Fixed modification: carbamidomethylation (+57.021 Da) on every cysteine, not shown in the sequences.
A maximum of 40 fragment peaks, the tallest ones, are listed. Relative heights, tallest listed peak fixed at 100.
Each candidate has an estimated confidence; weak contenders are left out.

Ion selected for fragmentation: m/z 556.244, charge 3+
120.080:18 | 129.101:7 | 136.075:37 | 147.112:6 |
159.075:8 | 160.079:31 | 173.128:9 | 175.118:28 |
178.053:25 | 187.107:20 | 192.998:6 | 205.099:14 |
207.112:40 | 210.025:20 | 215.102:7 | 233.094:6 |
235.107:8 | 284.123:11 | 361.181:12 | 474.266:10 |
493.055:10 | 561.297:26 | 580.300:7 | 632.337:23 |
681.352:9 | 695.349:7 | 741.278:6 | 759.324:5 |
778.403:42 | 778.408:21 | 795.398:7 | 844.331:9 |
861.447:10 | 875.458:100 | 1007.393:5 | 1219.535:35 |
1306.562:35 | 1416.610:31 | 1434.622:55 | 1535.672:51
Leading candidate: no confident match
Measured neutral mass: 1665.710 Da

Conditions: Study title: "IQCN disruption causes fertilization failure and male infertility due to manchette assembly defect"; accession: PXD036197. Origin (species): Mus musculus. Sample details: strain: C57BL/6J; material: testis; time: 8 weeks of age; extract: calmodulin immunoprecipitation eluate. Proteolytic enzyme: trypsin. The instrument was Q Exactive HF. Charge deconvolution was applied to those fragments whose charge was readable.